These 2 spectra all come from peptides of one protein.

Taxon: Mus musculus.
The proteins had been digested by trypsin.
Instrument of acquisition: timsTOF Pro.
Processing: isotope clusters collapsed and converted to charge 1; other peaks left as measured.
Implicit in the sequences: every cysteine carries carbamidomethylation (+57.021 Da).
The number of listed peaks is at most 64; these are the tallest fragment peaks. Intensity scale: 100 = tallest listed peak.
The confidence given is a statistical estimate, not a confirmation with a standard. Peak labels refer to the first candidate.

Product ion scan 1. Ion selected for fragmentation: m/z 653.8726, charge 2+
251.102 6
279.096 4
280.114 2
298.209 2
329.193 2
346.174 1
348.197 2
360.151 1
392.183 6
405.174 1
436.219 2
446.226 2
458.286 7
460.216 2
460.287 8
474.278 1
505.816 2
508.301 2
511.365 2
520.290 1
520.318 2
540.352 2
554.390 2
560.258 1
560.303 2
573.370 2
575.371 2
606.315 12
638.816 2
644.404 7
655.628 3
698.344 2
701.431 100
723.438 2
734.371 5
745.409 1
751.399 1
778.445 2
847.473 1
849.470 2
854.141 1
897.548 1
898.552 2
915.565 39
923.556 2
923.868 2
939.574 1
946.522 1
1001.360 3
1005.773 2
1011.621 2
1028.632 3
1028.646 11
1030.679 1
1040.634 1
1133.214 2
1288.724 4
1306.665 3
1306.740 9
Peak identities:
460.287  y4+
573.370  y5+
644.404  y6+
701.431  y7+
915.565  y8+
458.286  y8++
1028.646  y9+
279.096  b2+
392.183  b3+
606.315  b4+
734.371  b6+
847.473  b7+
897.548  y8-H2O+
898.552  y8-NH3+
1011.621  y9-NH3+
505.816  y9-H2O++
251.102  a2+
1306.740  precursor+
Possible identities:
#1 DYLK[+86.0368]GALATLR: 0.90

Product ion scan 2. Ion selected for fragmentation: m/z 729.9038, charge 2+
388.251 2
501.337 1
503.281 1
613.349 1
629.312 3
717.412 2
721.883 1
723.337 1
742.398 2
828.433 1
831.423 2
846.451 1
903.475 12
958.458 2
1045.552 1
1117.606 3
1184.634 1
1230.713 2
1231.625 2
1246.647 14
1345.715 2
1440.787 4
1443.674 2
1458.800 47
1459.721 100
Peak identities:
388.251  y3+
501.337  y4+
717.412  y6+
846.451  y7+
903.475  y8+
1117.606  y9+
1246.647  y10+
1345.715  y11+
613.349  b5+
742.398  b6+
958.458  b8+
1184.634  b10+
828.433  y7-H2O+
1458.800  precursor+
Possible identities:
#1 LVEK[+86.0368]GETDLIQK: 0.90

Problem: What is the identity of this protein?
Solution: Leucine-rich PPR motif-containing protein, mitochondrial (Lrpprc, Q6PB66).

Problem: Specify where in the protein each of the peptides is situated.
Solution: LVEKGETDLIQK (864-875), DYLKGALATLR (1117-1127).

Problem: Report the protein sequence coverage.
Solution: Coverage: 23 of 1392 residues, 2%.